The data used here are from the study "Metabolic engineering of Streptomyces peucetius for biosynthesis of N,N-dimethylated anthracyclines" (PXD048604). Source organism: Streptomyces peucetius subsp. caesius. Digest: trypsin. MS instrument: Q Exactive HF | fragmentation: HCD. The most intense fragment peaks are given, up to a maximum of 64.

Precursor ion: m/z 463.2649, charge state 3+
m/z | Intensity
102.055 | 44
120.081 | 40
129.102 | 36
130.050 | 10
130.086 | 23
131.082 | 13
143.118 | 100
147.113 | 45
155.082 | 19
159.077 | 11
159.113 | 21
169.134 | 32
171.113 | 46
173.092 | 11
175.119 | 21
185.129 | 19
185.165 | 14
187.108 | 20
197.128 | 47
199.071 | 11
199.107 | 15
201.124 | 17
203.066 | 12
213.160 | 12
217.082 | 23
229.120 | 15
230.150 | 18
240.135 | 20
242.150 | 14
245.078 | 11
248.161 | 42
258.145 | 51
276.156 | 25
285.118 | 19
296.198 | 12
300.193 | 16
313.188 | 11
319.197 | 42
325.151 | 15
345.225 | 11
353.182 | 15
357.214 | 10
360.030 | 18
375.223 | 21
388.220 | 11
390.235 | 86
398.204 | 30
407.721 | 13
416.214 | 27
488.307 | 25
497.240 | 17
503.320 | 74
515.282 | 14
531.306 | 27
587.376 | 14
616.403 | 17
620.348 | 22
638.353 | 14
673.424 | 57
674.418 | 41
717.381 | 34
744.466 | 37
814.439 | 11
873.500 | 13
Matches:
- SGLSAVEAGLLAATK, 99%
Modified residues: none; Molecular formula: C60H106N16O21; Precursor error: +0.7 ppm; Explained intensity: 46%; Bond coverage: 11 of 14; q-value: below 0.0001; Neutral mass: 1386.773 Da
Assigned peaks: y1 = 147.11, y2 = 248.16, y3 = 319.20, y4 = 390.24, y5 = 503.32, y6 = 616.40, y7 = 673.42, y8 = 744.47, y9 = 873.50, b3 = 258.15, b5 = 416.21, b6 = 515.28, y1-H2O = 129.10, y1-NH3 = 130.09, y4-NH3^2+ = 187.11, y6-NH3^2+ = 300.19, b3-H2O = 240.14, b5-H2O = 398.20, a3 = 230.15, a5 = 388.22, AGL internal = 242.15, LAAT internal = 357.21, immonium E = 102.06